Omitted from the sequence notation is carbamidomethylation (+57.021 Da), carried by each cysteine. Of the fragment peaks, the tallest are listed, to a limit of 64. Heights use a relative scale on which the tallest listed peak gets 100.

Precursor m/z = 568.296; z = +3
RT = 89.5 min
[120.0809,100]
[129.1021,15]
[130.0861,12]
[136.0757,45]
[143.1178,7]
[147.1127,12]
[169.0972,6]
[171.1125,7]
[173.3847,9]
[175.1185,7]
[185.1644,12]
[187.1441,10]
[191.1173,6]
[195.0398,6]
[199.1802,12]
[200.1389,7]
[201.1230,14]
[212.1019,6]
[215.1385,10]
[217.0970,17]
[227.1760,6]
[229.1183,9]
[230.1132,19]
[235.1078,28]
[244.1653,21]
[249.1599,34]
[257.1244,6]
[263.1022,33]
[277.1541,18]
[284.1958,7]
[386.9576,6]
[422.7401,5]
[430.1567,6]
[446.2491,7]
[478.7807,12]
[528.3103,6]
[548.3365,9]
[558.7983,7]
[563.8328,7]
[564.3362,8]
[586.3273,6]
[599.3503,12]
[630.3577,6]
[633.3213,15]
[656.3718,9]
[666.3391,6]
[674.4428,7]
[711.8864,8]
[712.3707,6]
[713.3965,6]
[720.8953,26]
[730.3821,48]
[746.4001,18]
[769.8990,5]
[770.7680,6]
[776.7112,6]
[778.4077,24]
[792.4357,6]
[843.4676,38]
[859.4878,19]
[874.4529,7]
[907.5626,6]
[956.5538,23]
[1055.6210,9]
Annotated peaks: 120.0809 is imm(F), 730.3821 is y7, 843.4676 is y8, 263.1022 is b2, 235.1078 is a2, 720.8953 is y14++, 778.4077 is y15++, 956.5538 is y9, 244.1653 is y2, 129.1021 is y1-H2O, 478.7807 is y9++, 199.1802 is int IL-CO, 147.1127 is y1, 599.3503 is y12++, 130.0861 is y1-NH3, 656.3718 is y13++, 1055.6210 is y10, 711.8864 is y14-H2O++, 564.3362 is y11++ 13C, 563.8328 is y11++, 284.1958 is int AVI, 143.1178 is int AV-CO, 171.1125 is int AV, 712.3707 is y7-H2O, 227.1760 is int IL, 528.3103 is y10++, 586.3273 is y5, 257.1244 is int NAA, 430.1567 is int DENA, 769.8990 is y15-NH3++
Putative IDs:
* FDENAAVILGSGREPK: secure
Molecular formula: C74H119N21O25
Theoretical neutral mass: 1701.8686 Da
Intensity explained: 58%
Stretches of unproven order: G10-S11, G12-E14

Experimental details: Label-free metaproteomics of stool microbes from healthy volunteers and ulcerative colitis patients, run in parallel with 16S rRNA sequencing, to find proteins differing between the groups. A subset of samples was also enriched with a biotinylated fluorophosphonate probe to profile active serine hydrolases. Experimental condition: organism: human gut microbiota; material: fecal microbes (stool). Digested with trypsin. Instrument: Orbitrap Fusion (fragmentation by HCD).